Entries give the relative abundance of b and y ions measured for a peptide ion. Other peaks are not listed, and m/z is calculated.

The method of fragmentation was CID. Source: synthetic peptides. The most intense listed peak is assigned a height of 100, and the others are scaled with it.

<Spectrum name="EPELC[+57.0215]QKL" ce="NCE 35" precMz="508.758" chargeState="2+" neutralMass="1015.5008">
<Mz>260.197 274.647 388.255 395.710 443.210 444.236 469.229 548.286 629.260 661.370 757.319 790.413 885.413 887.466</Mz>
<h>63 1 50 50 9 4 8 100 3 41 7 7 3 1</h>
<ann>"y2" "y4++" "y3" "y6++" "b7++" "y7++" "b4" "y4" "b5" "y5" "b6" "y6" "b7" "y7"</ann>
</Spectrum>

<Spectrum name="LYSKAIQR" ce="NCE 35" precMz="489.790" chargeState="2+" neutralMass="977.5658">
<Mz>175.119 244.153 277.155 303.178 308.200 351.716 364.187 416.262 433.248 563.319 615.394 676.403 702.426 804.461 865.489</Mz>
<h>10 3 14 9 6 53 11 53 49 100 22 3 91 4 3</h>
<ann>"y1" "y4++" "b2" "y2" "y5++" "y6++" "b3" "y3" "y7++" "b5" "y5" "b6" "y6" "b7" "y7"</ann>
</Spectrum>

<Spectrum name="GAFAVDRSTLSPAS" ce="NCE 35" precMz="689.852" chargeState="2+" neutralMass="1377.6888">
<Mz>274.140 276.134 347.171 361.172 446.240 453.227 467.235 474.256 509.769 552.288 553.285 561.267 575.304 601.812 625.822 637.330 661.341 662.336 717.368 804.400 818.437 905.448 933.464 1018.532 1032.532 1103.569 1105.564</Mz>
<h>31 2 3 31 5 2 2 3 2 2 3 5 8 10 2 54 13 12 5 6 5 10 17 84 9 2 100</h>
<ann>"y3" "b3" "b4" "y4" "b5" "b9++" "y9++" "y5" "b10++" "y11++" "b11++" "b6" "y6" "b12++" "y12++" "b13++" "y13++" "y7" "b7" "b8" "y8" "b9" "y9" "b10" "y10" "y11" "b11"</ann>
</Spectrum>

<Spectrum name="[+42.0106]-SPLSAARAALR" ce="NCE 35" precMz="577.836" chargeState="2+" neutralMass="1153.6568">
<Mz>175.119 227.103 288.203 293.693 329.211 340.187 359.240 363.201 364.730 398.719 408.246 427.219 430.277 434.238 464.788 490.780 498.256 513.314 569.293 586.378 657.415 725.394 728.453 796.431 815.485 867.468 980.552</Mz>
<h>12 10 4 1 1 5 5 1 3 1 4 2 15 1 3 2 2 42 100 1 3 8 5 6 5 12 40</h>
<ann>"y1" "b2" "y2" "y5++" "y6++" "b3" "y3" "b7++" "y7++" "b8++" "y8++" "b4" "y4" "b9++" "y9++" "b10++" "b5" "y10++" "b6" "y5" "y6" "b7" "y7" "b8" "y8" "b9" "b10"</ann>
</Spectrum>

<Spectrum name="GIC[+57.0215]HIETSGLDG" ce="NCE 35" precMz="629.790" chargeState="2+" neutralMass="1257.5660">
<Mz>191.066 304.150 361.172 448.204 449.708 468.202 478.219 534.761 544.737 549.251 581.286 592.274 601.280 678.294 710.329 791.378 811.377 898.409 955.430 1068.514 1088.468</Mz>
<h>4 2 3 7 2 2 8 31 2 15 6 100 6 4 20 2 13 15 14 27 2</h>
<ann>"y2" "y3" "y4" "y5" "b8++" "b4" "b9++" "b10++" "y10++" "y6" "b5" "b11++" "y11++" "y7" "b6" "y8" "b7" "b8" "b9" "b10" "y10"</ann>
</Spectrum>

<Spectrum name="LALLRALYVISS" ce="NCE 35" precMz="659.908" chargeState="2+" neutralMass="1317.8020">
<Mz>193.082 298.213 306.166 405.234 411.297 454.764 457.795 507.329 511.306 563.871 567.398 568.298 603.366 607.387 638.435 681.382 751.519 752.419 908.520 914.582 1013.651 1021.604 1126.735 1134.688</Mz>
<h>4 1 15 11 1 1 5 68 1 86 6 41 7 95 5 1 79 30 3 46 100 1 48 1</h>
<ann>"y2" "b3" "y3" "y4" "b4" "y8++" "b8++" "b9++" "y9++" "b10++" "b5" "y5" "y11++" "b11++" "b6" "y6" "b7" "y7" "y8" "b8" "b9" "y9" "b10" "y10"</ann>
</Spectrum>

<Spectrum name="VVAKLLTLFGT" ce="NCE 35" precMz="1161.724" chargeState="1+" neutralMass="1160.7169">
<Mz>511.360 624.444 725.492 764.455 838.576 892.550 963.587 985.644 1042.666</Mz>
<h>6 14 13 2 63 5 4 100 49</h>
<ann>"b5" "b6" "b7" "y7" "b8" "y8" "y9" "b9" "b10"</ann>
</Spectrum>

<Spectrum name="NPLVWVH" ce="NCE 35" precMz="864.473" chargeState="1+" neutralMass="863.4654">
<Mz>325.187 424.255 441.224 540.293 610.335 653.377 709.403 750.430</Mz>
<h>7 20 28 13 40 13 100 10</h>
<ann>"b3" "b4" "y3" "y4" "b5" "y5" "b6" "y6"</ann>
</Spectrum>

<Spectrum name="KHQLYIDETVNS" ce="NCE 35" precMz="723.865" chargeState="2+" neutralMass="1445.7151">
<Mz>220.093 266.161 319.161 394.220 420.209 449.743 507.304 514.264 549.251 564.788 614.322 659.817 664.278 670.367 671.344 777.362 783.451 898.478 940.426 1027.521 1053.510 1128.568 1181.568 1227.637 1318.627</Mz>
<h>5 4 2 2 2 2 10 2 7 12 44 4 10 18 100 8 34 16 12 10 5 13 5 43 2</h>
<ann>"y2" "b2" "y3" "b3" "y4" "b7++" "b4" "b8++" "y5" "b9++" "b10++" "y11++" "y6" "b5" "b11++" "y7" "b6" "b7" "y8" "b8" "y9" "b9" "y10" "b10" "y11"</ann>
</Spectrum>

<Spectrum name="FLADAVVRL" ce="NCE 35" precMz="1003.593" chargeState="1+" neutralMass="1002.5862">
<Mz>387.271 447.224 486.340 518.261 557.377 617.329 672.404 716.398 743.441 856.525 872.499</Mz>
<h>2 3 3 4 100 8 4 3 2 2 23</h>
<ann>"y3" "b4" "y4" "b5" "y5" "b6" "y6" "b7" "y7" "y8" "b8"</ann>
</Spectrum>

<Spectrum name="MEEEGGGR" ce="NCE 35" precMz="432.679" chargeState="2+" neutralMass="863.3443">
<Mz>175.119 232.140 261.090 289.162 302.638 346.183 367.159 390.133 475.226 519.176 576.197 604.269 733.311</Mz>
<h>3 3 53 4 2 22 2 15 21 16 3 100 21</h>
<ann>"y1" "y2" "b2" "y3" "y6++" "y4" "y7++" "b3" "y5" "b4" "b5" "y6" "y7"</ann>
</Spectrum>

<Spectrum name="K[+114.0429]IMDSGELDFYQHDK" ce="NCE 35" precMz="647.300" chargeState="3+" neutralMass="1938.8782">
<Mz>262.140 345.664 356.229 399.199 419.198 438.200 476.712 487.270 494.742 527.257 533.254 552.255 597.775 602.297 625.790 626.286 669.802 689.329 690.321 707.321 727.315 746.350 771.351 792.835 837.389 839.880 849.377 875.393 897.394 952.416 988.477 1065.500 1103.504 1250.572 1251.564</Mz>
<h>5 3 13 9 22 3 12 10 3 9 16 4 5 10 8 6 29 5 25 1 26 6 1 100 22 8 10 26 13 28 5 7 11 3 2</h>
<ann>"y2" "y5++" "b2" "y3" "y6++" "b7++" "y7++" "b3" "b8++" "y4" "y8++" "b9++" "y9++" "b4" "b10++" "y10++" "y11++" "b5" "y5" "b11++" "y12++" "b6" "b12++" "y13++" "y6" "b13++" "y14++" "b7" "b14++" "y7" "b8" "y8" "b9" "b10" "y10"</ann>
</Spectrum>